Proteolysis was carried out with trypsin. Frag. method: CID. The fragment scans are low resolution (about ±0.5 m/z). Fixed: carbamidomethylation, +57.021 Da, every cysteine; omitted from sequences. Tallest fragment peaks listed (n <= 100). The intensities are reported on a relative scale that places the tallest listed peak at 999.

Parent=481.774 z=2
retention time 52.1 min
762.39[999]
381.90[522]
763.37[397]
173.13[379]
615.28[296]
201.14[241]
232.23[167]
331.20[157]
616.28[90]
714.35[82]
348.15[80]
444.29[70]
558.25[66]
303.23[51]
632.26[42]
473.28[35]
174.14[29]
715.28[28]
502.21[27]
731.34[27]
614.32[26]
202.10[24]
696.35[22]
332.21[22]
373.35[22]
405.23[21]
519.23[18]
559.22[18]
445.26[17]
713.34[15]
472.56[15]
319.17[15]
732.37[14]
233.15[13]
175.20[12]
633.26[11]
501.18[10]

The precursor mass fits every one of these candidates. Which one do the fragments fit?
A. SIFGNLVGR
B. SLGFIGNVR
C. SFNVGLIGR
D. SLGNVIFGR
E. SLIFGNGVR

The peptide is SIFGNLVGR (A). Compare the matched b and y ions: 14 for A, 7 for B, 4 for C, 6 for D and 8 for E.

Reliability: secure
Fragment annotation:
| m/z | ion |
|---|---|
| 173.13 | a2 |
| 201.14 | b2 |
| 232.23 | y2 |
| 331.20 | y3 |
| 348.15 | b3 |
| 381.90 | y7++ |
| 405.23 | b4 |
| 444.29 | y4 |
| 445.26 | y4 13C |
| 501.18 | b5-H2O |
| 502.21 | b5-NH3 |
| 519.23 | b5 |
| 558.25 | y5 |
| 559.22 | y5 13C |
| 614.32 | b6-H2O |
| 615.28 | y6 |
| 616.28 | y6 13C |
| 632.26 | b6 |
| 633.26 | b6 13C |
| 713.34 | b7-H2O |
| 714.35 | b7-NH3 |
| 715.28 | b7-NH3 13C |
| 731.34 | b7 |
| 732.37 | b7 13C |
| 762.39 | y7 |
| 763.37 | y7 13C |